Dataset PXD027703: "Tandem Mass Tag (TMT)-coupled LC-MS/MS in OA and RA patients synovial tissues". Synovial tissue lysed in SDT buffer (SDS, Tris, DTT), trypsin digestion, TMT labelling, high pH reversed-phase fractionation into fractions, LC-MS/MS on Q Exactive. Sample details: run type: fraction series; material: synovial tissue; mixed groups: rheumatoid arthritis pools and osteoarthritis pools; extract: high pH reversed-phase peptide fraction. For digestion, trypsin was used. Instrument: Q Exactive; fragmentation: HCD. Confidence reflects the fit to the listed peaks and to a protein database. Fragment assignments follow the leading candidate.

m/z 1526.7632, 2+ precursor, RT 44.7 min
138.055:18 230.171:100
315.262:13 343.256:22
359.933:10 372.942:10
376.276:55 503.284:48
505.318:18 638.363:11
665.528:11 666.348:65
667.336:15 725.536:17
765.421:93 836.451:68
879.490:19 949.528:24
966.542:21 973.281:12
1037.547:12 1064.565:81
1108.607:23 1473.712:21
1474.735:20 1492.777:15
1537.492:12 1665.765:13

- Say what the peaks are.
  {"376.276": "y1+ +K(tmt)", "505.318": "y2+ +E", "879.490": "y6+", "966.542": "y7+ +S", "1037.547": "y8+ +A", "343.256": "b1+ +(tmt)-L", "503.284": "b2+ +C(cam)", "666.348": "b3+ +Y", "765.421": "b4+ +V", "836.451": "b5+ +A", "949.528": "b6+ +L", "1064.565": "b7+ +D", "315.262": "a1+", "638.363": "a3+", "230.171": "whole tag"}

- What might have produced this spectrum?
  (tmt)-LC(cam)YVALDFEQEM(ox)ATVASSSSLEK(tmt) - 0.90

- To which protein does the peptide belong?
  POTE ankyrin domain family member F (POTEF, A5A3E0), residues 916 to 938.

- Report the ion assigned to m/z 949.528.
  m/z: 949.528 | Ion: b6+ | Description: the first 6 residues (LCYVAL), charge 1+

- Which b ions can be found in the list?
  b1, b2, b3, b4, b5, b6 and b7.